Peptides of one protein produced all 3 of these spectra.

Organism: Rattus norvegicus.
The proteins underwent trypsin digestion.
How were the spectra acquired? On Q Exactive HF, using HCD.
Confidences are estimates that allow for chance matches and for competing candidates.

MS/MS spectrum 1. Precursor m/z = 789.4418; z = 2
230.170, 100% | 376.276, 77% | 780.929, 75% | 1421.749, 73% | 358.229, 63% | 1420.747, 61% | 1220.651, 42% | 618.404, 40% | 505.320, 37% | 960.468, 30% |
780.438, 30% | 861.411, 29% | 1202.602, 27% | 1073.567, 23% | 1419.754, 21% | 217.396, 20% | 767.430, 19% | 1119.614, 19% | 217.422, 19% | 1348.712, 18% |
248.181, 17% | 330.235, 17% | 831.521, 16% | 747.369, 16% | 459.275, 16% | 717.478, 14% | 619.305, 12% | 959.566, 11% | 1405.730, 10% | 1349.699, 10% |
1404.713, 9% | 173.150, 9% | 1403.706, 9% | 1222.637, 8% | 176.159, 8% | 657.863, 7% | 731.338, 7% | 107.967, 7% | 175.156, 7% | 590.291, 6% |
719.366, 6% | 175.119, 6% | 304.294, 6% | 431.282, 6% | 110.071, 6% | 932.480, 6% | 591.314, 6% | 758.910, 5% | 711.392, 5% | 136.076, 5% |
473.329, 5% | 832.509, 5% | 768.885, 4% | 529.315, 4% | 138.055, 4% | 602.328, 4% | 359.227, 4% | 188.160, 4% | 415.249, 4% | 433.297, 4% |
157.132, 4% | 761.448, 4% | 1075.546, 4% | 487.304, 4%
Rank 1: [TMT6plex]-QTC[Carbamidomethyl]QNVLEK[TMT6plex]
Probability correct: 99%
Fragment matches:
230.170	intact tag
330.235	a1
358.229	b1
376.276	y1
431.282	a2
459.275	b2
487.304	y2-H2O
505.320	y2
591.314	a3
602.328	y8-NH3^2
618.404	y3
619.305	b3
717.478	y4
747.369	b4
780.438	parent-H2O^2
780.929	parent-NH3^2
831.521	y5
861.411	b5
932.480	a6
959.566	y6
960.468	b6
1073.567	b7
1119.614	y7
1202.602	b8
1220.651	y8

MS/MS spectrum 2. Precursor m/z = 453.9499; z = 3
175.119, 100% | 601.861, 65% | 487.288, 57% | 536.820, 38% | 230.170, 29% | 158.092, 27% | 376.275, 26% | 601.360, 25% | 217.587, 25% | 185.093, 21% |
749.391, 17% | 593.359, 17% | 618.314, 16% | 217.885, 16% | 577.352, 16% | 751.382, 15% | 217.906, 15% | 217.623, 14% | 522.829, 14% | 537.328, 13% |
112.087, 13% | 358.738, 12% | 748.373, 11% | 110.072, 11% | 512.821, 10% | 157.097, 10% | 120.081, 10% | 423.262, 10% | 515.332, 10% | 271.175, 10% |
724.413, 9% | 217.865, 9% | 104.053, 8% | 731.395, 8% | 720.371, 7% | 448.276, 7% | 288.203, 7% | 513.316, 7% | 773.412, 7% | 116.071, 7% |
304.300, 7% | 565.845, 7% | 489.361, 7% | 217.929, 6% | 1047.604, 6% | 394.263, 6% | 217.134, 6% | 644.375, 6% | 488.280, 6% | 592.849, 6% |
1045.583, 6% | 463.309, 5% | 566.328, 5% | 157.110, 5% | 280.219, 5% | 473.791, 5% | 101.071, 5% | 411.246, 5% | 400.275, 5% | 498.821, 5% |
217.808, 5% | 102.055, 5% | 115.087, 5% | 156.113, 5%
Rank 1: [TMT6plex]-K[TMT6plex]EEQVLR
Probability correct: 99%
Fragment matches:
101.071	Imm-Q
102.055	Imm-E
112.087	Imm-R-NH3
157.110	y1-H2O
158.092	y1-NH3
175.119	y1
230.170	intact tag
271.175	y2-NH3
288.203	y2
358.738	b2^2
423.262	b3^2
448.276	parent-NH3^3
487.288	b4^2
515.332	y4
536.820	b5^2
593.359	b6^2
644.375	y5
773.412	y6

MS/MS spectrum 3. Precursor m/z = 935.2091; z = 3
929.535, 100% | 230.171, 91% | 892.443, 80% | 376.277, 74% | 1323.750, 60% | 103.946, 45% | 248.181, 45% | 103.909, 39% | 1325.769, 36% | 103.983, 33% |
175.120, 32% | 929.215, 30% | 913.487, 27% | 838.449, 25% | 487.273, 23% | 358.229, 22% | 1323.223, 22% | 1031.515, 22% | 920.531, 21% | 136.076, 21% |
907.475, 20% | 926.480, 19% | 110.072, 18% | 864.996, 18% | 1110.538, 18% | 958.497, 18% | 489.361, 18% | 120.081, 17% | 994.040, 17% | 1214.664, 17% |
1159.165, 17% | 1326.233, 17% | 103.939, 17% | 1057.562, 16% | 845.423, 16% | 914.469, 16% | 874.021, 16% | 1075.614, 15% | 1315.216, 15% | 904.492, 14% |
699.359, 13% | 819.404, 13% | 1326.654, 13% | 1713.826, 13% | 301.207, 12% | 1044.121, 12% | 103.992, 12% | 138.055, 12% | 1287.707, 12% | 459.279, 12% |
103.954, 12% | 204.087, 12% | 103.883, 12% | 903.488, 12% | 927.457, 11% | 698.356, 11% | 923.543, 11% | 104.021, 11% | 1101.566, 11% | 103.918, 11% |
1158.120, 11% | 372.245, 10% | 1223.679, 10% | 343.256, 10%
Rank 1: [TMT6plex]-QETEQLVSNLK[TMT6plex]EENTLLK[TMT6plex]
Probability correct: 99%
Fragment matches:
230.171	intact tag
358.229	b1
376.277	y1
459.279	a2
487.273	b2
489.361	y2
699.359	b4-H2O
845.423	b5
864.996	b11^2
874.021	y11^2
920.531	b12-H2O^2
923.543	y12^2
929.215	parent-H2O^3
929.535	b12^2
958.497	b6
994.040	b13^2
1044.121	y14^2
1057.562	b7
1075.614	y7
1101.566	b15^2
1158.120	b16^2
1159.165	y16^2
1214.664	b17^2
1223.679	y17^2

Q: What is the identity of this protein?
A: Unconventional myosin-Va (Myo5a, Q9QYF3).